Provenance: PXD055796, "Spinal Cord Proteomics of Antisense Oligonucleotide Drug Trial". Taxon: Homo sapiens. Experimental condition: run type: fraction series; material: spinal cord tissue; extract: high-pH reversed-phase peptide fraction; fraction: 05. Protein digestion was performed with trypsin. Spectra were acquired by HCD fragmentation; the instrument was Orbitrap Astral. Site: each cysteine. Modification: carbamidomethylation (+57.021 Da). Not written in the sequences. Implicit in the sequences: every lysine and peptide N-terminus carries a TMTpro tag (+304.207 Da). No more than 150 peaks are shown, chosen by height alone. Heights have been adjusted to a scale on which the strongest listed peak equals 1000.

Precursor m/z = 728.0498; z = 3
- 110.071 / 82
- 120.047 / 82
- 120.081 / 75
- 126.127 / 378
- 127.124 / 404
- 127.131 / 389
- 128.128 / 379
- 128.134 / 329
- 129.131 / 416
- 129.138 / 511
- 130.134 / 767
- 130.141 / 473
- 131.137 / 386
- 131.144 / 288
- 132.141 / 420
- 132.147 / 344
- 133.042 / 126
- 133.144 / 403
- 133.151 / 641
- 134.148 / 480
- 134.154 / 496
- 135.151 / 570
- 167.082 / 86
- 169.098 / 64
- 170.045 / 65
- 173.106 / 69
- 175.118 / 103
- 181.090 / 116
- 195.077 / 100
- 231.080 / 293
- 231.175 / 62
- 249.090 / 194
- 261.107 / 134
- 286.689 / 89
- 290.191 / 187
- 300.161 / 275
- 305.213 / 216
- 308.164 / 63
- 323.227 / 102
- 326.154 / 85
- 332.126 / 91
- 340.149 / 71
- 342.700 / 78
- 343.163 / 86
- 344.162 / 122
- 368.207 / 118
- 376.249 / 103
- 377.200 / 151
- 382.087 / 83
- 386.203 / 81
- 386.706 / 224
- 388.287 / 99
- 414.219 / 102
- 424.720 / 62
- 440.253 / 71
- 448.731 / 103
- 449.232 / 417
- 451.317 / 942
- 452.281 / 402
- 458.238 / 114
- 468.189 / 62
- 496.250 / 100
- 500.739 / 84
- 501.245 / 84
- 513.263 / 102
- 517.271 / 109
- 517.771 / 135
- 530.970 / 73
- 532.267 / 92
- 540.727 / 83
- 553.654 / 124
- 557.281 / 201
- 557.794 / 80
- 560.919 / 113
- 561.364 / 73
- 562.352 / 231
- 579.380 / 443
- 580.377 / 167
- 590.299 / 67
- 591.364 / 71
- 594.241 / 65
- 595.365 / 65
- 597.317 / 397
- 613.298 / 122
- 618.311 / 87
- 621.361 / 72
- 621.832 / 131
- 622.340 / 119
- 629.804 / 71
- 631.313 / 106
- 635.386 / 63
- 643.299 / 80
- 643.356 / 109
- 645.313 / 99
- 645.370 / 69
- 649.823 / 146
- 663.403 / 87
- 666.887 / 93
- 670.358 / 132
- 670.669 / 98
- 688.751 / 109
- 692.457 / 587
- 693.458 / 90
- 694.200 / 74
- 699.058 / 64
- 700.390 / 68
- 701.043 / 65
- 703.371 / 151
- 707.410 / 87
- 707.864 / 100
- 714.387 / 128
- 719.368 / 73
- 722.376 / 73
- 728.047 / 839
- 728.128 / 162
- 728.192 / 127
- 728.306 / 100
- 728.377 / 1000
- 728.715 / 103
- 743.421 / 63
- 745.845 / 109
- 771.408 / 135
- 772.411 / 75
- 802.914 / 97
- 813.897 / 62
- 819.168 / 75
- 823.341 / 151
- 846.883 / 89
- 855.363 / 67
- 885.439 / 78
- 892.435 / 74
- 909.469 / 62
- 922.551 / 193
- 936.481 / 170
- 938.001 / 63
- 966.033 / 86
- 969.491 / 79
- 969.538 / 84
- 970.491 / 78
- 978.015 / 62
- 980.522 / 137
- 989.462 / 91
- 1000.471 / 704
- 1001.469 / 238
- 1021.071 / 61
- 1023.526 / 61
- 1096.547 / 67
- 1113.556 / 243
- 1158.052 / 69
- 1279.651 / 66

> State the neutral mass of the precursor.
Applying (m/z − 1.00728) × 3 yields 2181.128 Da.

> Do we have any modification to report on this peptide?
Yes, this peptide has oxidation on M2 and oxidation on M8.

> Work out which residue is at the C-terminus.
K = lysine.

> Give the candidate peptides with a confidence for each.
FM[Oxidation]ATNDLM[Oxidation]TELQK
Confidence: 99%
Competing matches: nothing close

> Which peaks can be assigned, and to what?
451.32 y1 | 579.38 y2 | 290.19 y2^2 | 692.46 y3 | 922.55 y5 | 452.28 b1 | 670.36 b3 | 771.41 b4 | 885.44 b5 | 1000.47 b6 | 1113.56 b7 | 561.36 y2-H2O | 562.35 y2-NH3 | 1096.55 b7-NH3 | 722.38 precursor-NH3^3 | 728.05 precursor^3 | 343.16 int NDL | 120.08 immonium F | 305.21 intact tag | 126.13 tag reporter | 127.12 tag reporter | 127.13 tag reporter | 128.13 tag reporter | 128.13 tag reporter | 129.13 tag reporter | 129.14 tag reporter | 130.13 tag reporter | 130.14 tag reporter | 131.14 tag reporter | 131.14 tag reporter | 132.14 tag reporter | 132.15 tag reporter | 133.14 tag reporter | 133.15 tag reporter | 134.15 tag reporter | 134.15 tag reporter | 135.15 tag reporter | 693.46 y3 M+1 | 772.41 b4 M+1 | 1001.47 b6 M+1

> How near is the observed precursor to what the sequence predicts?
theoretical_mz=728.0508; error=-1.4 ppm.

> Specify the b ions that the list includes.
b1, b3, b4, b5, b6 and b7.